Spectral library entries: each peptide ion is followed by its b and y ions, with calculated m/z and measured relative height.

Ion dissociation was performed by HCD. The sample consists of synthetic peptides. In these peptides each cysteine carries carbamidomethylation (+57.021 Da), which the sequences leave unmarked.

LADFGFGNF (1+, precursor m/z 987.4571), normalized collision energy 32
    166.086=0.14 = y1
    185.128=0.25 = b2
    280.129=0.24 = y2
    300.155=1.00 = b3
    337.151=0.19 = y3
    447.224=0.12 = b4
    484.219=0.13 = y4
    504.245=0.33 = b5
    541.241=0.14 = y5
    651.314=0.08 = b6
    688.309=0.07 = y6
    708.335=0.08 = b7
    822.378=0.05 = b8

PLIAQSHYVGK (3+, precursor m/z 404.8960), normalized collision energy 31
    147.113=0.98 = y1
    204.134=0.65 = y2
    211.144=1.00 = b2
    303.203=0.28 = y3
    374.211=0.27 = b7 2+
    445.230=0.89 = y8 2+
    455.743=0.18 = b8 2+
    466.266=0.48 = y4
    501.772=0.35 = y9 2+
    603.325=0.26 = y5
    690.357=0.58 = y6
    747.415=0.21 = b7
    818.416=0.38 = y7
    889.453=0.88 = y8

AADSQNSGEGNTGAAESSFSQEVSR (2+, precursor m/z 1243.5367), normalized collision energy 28
    143.081=0.02 = b2
    175.119=0.19 = y1
    258.108=0.12 = b3
    262.151=0.56 = y2
    345.140=0.13 = b4
    361.219=0.29 = y3
    473.199=0.13 = b5
    490.262=0.33 = y4
    587.242=0.22 = b6
    618.321=0.26 = y5
    674.274=0.22 = b7
    705.353=0.71 = y6
    731.295=0.07 = b8
    852.421=0.38 = y7
    860.338=0.22 = b9
    917.360=0.08 = b10
    939.453=0.50 = y8
    1007.441=0.07 = y20 2+
    1026.485=1.00 = y9
    1031.402=0.10 = b11
    1071.470=0.06 = y21 2+
    1114.986=0.06 = y22 2+
    1132.450=0.15 = b12
    1155.528=0.77 = y10
    1189.472=0.03 = b13
    1226.565=0.93 = y11
    1260.509=0.10 = b14
    1297.602=0.34 = y12
    1331.546=0.07 = b15
    1354.623=0.73 = y13
    1455.671=0.50 = y14
    1460.588=0.07 = b16
    1569.714=0.20 = y15
    1626.735=0.61 = y16
    1755.778=0.11 = y17
    1812.799=0.30 = y18
    1899.832=0.18 = y19